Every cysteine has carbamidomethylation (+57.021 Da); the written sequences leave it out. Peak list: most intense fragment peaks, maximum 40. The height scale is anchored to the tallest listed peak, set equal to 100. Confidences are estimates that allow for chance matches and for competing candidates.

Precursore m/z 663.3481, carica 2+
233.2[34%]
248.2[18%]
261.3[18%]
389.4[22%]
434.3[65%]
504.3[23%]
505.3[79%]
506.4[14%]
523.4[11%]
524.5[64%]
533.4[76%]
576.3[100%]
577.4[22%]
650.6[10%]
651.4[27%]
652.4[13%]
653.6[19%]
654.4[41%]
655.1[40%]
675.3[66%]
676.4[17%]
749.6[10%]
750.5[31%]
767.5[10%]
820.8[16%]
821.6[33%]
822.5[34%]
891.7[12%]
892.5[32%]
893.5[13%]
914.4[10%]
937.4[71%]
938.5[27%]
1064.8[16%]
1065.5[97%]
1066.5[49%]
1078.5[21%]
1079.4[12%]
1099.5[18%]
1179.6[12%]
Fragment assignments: 248.2 y2 +TK, 434.3 y3 +W, 505.3 y4 +A, 576.3 y5 +A, 675.3 y6 +V, 822.5 y7 +F, 937.4 y8 +D, 1065.5 y9 +Q, 533.4 y9^2, 261.3 b2 +FI, 389.4 b3 +Q, 504.3 b4 +D, 651.4 b5 +F, 750.5 b6 +V, 821.6 b7 +A, 892.5 b8 +A, 1078.5 b9 +W, 1179.6 b10 +T, 233.2 a2, 654.4 precursor-H2O^2, 506.4 y4 isotope, 577.4 y5 isotope, 652.4 b5 isotope, 676.4 y6 isotope, 893.5 b8 isotope, 938.5 y8 isotope, 1066.5 y9 isotope, 1079.4 b9 isotope
Possible identities:
1) FIQDFVAAWTK (prob. 0.99)
Precursor mass error: +0.1 ppm | Precursor neutral mass: 1324.682 Da | Stretches of unproven order: F1-I2

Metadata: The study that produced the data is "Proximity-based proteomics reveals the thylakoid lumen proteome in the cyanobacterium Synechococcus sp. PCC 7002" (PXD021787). The study covers Synechococcus sp. and Picosynechococcus sp. PCC 7002. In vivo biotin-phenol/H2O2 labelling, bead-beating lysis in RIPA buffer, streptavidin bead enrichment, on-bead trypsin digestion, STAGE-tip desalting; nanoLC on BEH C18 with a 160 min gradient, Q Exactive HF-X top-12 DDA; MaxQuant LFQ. Recorded for this sample: strain: PCC 7002; material: cells; medium: A+ medium, 37 °C, continuous light; treatment: biotin-phenol 2.5 mM 30 min then H2O2 10 mM 1 min (APEX2 labelling); extract: streptavidin enrichment of biotinylated proteins, on-bead trypsin digest. Proteolysis was carried out with trypsin. Acquired on Q Exactive HF-X. Expect fragment mass errors of up to 0.5 m/z.